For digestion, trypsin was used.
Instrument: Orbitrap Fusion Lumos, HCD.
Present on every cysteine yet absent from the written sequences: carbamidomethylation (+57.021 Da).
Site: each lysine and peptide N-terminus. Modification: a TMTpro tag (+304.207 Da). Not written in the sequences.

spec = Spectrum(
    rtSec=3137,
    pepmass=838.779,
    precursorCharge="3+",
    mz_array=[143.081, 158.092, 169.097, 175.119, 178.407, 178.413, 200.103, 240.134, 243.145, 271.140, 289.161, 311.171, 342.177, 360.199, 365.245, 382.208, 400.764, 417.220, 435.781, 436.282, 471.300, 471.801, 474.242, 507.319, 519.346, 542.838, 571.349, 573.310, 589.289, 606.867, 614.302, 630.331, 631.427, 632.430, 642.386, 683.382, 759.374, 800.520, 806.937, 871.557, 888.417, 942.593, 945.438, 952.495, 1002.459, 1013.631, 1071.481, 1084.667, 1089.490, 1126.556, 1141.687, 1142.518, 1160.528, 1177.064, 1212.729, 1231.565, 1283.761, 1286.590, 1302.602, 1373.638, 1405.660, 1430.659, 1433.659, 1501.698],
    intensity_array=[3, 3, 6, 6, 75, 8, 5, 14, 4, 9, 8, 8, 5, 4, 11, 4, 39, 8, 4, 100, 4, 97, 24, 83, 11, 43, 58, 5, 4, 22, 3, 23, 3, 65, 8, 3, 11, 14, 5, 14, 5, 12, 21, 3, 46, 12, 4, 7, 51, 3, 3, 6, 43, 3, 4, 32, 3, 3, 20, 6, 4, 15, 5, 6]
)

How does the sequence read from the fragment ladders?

A precursor at m/z 838.779 with charge 3+ means a neutral mass of 2513.315 Da.

From the C-terminus, the y series, with water plus one proton (19.018) as its origin:
y1 175.119: +156.101 = R
y? 289.161: +114.042 = possibly N, or G + G
y? 360.199: +71.038 = A
y? 417.220: +57.021 = G
y? 474.242: +57.022 = G
y? 573.310: +99.068 = V
y? 630.331: +57.021 = G
y? 759.374: +129.043 = E
y? 888.417: +129.043 = E
y? 945.438: +57.021 = G
y? 1002.459: +57.021 = G
y? 1089.490: +87.031 = S
y? 1160.528: +71.038 = A
y? 1231.565: +71.037 = A
y? 1302.602: +71.037 = A
y? 1373.638: +71.036 = A
y? 1430.659: +57.021 = G
y? 1501.698: +71.039 = A
Mass difference, last y ion to MH+: 1012.62 = residues not identified by this step

The b ladder begins at 1.007 (a proton) and is read from the N-terminus:
b2 519.346: +518.339 = a mass that would fit L/I + T, after taking off the terminal +304.21
b3 632.430: +113.084 = L/I
b5 800.520: +168.090 = a mass that would fit A + P
b6 871.557: +71.037 = A
b7 942.593: +71.036 = A
b8 1013.631: +71.038 = A
b9 1084.667: +71.036 = A
b10 1141.687: +57.020 = G
b11 1212.729: +71.042 = A
b12 1283.761: +71.032 = A

Result: <gap 518.339>L<gap 168.090>AAAAGAAAASGGEEGVGGA<gap 114.042>R, incomplete where a mass is shown. Read L as L or I.

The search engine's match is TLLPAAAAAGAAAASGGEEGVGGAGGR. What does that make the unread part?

518.339 = (tmtpro)-TL (calculated 518.339)
168.090 = PA (calculated 168.090)
114.042 = GG (calculated 114.043)
Peptide mass: 2513.316 Da (calculated).

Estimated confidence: 99%
Ions assigned:
- b3, 632.430
- y13, 1089.490
- y12, 1002.459
- y14, 1160.528
- y15, 1231.565
- y6, 474.242
- y8, 630.331
- y11, 945.438
- y16, 1302.602
- y18, 1430.659
- b5, 800.520
- b6, 871.557
- int. PAA, 240.134
- b7, 942.593
- b8, 1013.631
- y9, 759.374
- b2, 519.346
- int. AAAG, 271.140
- y5, 417.220
- int. PAAA, 311.171
- y3, 289.161
- b9, 1084.667
- y17, 1373.638
- y14-H2O, 1142.518
- y19, 1501.698
- y1, 175.119
- int. PA, 169.097
- y10, 888.417
- int. AAG, 200.103
- y7, 573.310
- y13-H2O, 1071.481
- y4, 360.199
- int. PAAAA, 382.208
- b11, 1212.729
- y1-NH3, 158.092
- int. AA, 143.081
- b10, 1141.687
- b12, 1283.761